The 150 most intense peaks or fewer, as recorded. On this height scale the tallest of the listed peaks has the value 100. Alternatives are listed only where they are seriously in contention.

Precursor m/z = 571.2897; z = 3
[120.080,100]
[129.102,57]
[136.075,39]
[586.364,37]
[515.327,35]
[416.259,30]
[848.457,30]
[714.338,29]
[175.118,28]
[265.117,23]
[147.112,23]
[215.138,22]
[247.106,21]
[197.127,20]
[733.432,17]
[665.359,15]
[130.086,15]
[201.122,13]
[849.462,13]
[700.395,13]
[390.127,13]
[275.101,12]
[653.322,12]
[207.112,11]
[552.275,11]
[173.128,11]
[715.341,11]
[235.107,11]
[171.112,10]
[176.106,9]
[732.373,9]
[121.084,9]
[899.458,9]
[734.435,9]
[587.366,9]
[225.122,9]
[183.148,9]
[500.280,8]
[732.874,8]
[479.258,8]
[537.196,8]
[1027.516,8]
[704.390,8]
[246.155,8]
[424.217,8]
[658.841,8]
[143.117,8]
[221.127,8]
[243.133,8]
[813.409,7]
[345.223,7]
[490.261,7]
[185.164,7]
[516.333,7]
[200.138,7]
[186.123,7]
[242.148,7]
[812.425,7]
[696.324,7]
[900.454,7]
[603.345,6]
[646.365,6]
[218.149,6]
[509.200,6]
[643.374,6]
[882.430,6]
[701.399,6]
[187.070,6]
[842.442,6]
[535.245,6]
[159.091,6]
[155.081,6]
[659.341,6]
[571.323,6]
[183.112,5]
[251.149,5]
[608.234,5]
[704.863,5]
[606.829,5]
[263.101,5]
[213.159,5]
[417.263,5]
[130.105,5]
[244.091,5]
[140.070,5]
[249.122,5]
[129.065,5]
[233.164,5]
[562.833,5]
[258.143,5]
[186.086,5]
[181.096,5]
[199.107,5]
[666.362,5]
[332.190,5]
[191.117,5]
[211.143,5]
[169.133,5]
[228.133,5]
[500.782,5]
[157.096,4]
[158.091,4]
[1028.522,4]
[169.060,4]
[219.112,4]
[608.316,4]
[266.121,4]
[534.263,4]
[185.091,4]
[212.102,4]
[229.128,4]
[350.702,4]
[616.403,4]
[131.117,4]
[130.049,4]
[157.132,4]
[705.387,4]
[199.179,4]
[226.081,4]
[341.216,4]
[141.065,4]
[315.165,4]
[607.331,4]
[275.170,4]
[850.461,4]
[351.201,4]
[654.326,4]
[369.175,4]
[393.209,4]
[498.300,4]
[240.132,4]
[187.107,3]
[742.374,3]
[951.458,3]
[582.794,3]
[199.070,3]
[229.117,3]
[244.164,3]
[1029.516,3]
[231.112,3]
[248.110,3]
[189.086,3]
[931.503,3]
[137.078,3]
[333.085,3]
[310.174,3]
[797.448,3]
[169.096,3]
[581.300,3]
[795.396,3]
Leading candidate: ELRAEDVSFLQNYK
ID confidence: highly likely, 90%
Modified residues: none; Molecular formula: C76H118N20O25; Mass error: -6.1 ppm; Cleavages seen: 9 of 13; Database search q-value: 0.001; Measured neutral mass: 1710.847 Da
Peaks accounted for: 120.080 is F immonium, 121.084 is F immonium isotope, 129.102 is y1-H2O, 130.086 is y1-NH3, 130.105 is y1-H2O isotope, 136.075 is Y immonium, 137.078 is Y immonium isotope, 147.112 is y1, 191.117 is b3-H2O^2, 215.138 is a2, 225.122 is b2-H2O, 243.133 is b2, 310.174 is y2, 424.217 is y3, 534.263 is y4-H2O, 535.245 is y4-NH3, 552.275 is y4, 581.300 is b5-H2O, 665.359 is y5, 666.362 is y5 isotope, 696.324 is b6-H2O, 714.338 is b6, 715.341 is b6 isotope, 795.396 is b7-H2O, 812.425 is y6, 813.409 is b7, 882.430 is b8-H2O, 899.458 is y7, 900.454 is y7 isotope

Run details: The origin of the sample is Sparus aurata. Experimental condition: material: skin mucus; treatment: hypoxia. Proteins were digested with trypsin. The measurements were made on Q Exactive.